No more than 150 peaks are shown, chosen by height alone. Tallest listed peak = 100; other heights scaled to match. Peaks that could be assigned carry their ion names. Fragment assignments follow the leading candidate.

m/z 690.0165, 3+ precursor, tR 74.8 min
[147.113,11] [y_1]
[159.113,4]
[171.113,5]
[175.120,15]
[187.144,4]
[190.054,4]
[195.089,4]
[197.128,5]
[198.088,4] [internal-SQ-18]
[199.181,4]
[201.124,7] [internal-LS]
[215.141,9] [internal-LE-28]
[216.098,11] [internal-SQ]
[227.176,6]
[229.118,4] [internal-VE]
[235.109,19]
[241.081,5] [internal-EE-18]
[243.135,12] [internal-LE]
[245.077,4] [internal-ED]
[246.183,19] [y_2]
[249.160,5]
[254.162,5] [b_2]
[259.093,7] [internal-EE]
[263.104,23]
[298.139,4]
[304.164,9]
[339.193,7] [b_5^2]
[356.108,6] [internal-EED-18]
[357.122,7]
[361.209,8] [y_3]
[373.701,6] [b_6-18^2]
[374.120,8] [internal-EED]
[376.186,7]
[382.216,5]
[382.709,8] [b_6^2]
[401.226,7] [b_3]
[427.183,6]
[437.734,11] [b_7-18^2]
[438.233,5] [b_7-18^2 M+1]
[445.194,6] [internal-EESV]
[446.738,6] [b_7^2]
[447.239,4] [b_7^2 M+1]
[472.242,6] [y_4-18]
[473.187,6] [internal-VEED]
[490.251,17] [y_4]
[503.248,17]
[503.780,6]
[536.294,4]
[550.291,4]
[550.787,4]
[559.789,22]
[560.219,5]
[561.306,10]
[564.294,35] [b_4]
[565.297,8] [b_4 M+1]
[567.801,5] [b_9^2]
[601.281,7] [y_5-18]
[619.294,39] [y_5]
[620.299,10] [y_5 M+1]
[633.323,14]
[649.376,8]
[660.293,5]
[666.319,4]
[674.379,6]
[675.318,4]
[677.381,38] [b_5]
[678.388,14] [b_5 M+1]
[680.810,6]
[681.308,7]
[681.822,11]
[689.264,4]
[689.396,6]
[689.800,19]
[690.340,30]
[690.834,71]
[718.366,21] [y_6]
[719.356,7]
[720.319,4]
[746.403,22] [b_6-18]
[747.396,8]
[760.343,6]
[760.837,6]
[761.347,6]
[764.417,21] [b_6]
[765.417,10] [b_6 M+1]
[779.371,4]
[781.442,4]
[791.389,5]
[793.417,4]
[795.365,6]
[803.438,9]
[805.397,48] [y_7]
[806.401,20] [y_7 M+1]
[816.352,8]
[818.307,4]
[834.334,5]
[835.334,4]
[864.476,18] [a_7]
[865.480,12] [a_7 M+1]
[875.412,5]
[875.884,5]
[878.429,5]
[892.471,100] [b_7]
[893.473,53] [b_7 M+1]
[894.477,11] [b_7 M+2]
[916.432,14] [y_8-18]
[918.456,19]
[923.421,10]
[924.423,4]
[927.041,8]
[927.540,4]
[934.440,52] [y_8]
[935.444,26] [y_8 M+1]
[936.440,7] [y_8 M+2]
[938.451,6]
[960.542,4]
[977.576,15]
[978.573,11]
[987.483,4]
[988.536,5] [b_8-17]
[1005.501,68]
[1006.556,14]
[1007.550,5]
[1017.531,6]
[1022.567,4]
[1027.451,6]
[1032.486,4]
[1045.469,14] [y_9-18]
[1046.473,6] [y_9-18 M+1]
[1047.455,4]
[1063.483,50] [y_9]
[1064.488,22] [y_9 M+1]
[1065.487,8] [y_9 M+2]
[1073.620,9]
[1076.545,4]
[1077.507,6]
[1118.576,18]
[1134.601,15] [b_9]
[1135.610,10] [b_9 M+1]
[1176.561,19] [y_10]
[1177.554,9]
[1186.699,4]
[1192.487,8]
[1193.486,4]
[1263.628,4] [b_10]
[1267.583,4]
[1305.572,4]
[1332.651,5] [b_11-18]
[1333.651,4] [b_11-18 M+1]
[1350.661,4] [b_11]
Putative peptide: RPFYLSQLEESVEEDVK - 99%
PTMs: none; Formula: C92H142N22O32; Mass error: +5.6 ppm; Protein: Receptor-interacting serine/threonine-protein kinase 1 (RIPK1, Q13546); Species: Homo sapiens; Peptide ends: one end was not made by the enzyme; Order not fixed by the main ion series: R1-P2

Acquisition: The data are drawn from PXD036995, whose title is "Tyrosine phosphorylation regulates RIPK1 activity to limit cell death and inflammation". The biological source of the sample is Homo sapiens. Sample details: strain: HEK293T; material: cells; genotype: overexpression of Flag-tagged human RIPK1; treatment: anti-Flag pull-down of Flag-RIPK1; extract: anti-Flag immunoprecipitate, in-gel tryptic digest. Proteins were subjected to digestion with trypsin. The measurements used Orbitrap Fusion as the mass spectrometer and HCD for fragmentation.